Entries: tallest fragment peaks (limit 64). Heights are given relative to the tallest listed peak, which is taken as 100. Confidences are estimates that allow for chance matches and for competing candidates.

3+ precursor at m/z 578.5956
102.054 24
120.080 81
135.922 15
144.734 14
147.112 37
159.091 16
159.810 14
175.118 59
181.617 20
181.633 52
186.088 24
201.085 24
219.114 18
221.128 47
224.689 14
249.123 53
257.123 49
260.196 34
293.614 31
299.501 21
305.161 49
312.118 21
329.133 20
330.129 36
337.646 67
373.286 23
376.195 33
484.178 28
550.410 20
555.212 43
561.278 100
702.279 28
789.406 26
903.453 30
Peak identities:
  147.112 y1+ +K
  260.196 y2+ +L
  373.286 y3+ +I
  789.406 y6+ +DDW
  903.453 y7+ +N
  484.178 b5+
  555.212 b6+ +A
  702.279 b7+ +F
  102.054 immonium E
  120.080 immonium F
  159.091 immonium W
Peptide candidates: {"GSSHDAFENDDWILK": "99%"}
Molecular formula: C76H108N20O27 | Mass error: -2.5 ppm | Cleavages seen: 8 of 14 | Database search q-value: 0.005 | Precursor neutral mass: 1732.765 Da | Order not shown by the fragments: G1-D5, D10-W12

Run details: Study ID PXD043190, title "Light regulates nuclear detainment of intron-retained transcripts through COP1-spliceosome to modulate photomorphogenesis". This one is from Arabidopsis thaliana. Protease: trypsin. Instrument and fragmentation method: Orbitrap Fusion, HCD.